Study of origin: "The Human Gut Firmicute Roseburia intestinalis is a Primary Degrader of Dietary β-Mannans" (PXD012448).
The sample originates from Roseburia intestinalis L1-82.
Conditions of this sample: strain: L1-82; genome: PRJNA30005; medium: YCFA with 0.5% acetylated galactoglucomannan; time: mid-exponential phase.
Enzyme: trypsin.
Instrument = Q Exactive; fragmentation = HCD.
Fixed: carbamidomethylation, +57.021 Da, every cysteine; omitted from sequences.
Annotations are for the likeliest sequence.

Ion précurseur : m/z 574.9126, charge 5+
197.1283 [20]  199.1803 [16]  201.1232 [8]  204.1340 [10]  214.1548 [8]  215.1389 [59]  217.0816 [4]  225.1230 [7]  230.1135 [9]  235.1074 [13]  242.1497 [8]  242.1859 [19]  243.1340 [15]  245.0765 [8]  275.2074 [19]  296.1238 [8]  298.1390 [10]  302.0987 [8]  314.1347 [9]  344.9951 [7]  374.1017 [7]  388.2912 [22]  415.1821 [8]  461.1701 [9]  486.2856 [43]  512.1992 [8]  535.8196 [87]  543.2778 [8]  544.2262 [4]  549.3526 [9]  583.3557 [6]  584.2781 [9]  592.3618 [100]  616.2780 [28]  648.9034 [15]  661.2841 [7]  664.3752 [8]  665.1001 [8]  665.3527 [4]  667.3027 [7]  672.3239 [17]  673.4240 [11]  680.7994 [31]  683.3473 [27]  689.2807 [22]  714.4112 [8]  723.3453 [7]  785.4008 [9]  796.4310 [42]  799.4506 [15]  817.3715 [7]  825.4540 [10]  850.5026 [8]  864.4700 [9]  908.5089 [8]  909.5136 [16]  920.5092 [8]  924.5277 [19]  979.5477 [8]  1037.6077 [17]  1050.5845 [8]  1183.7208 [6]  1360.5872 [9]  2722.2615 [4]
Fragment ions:
y2: 275.2074
y3: 388.2912
y6: 714.4112
y8++: 486.2856
y9++: 535.8196
y10: 1183.7208
y10++: 592.3618
y11++: 648.9034
y14++: 799.4506
y16++: 920.5092
b2: 215.1389
b13++: 723.3453
y10-H2O++: 583.3557
b2-H2O: 197.1283
int(VT): 201.1232
int(SE): 217.0816
int(LE-H2O): 225.1230
int(IK): 242.1859
int(LE): 243.1340
int(DE): 245.0765
int(PSE-H2O): 296.1238
int(EGD): 302.0987
int(PSE): 314.1347
int(LEGD): 415.1821
int(PSEM[+15.9949]): 461.1701
int(PSEM[+15.9949]DI): 689.2807
Shortlist:
* TLPSEM[+15.9949]DIKLEGDEIIVTRPNDLKK - 90%
Elemental formula: C124H212N32O43S; Monoisotopic mass: 2869.5107 Da; Error: +5.5 ppm; Explained intensity: 55%; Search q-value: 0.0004; Measured neutral mass: 2869.527 Da; Order not fixed by the main ion series: T1-L2, P3-K9, L10-E11, G12-D13, T18-R19, P20-D22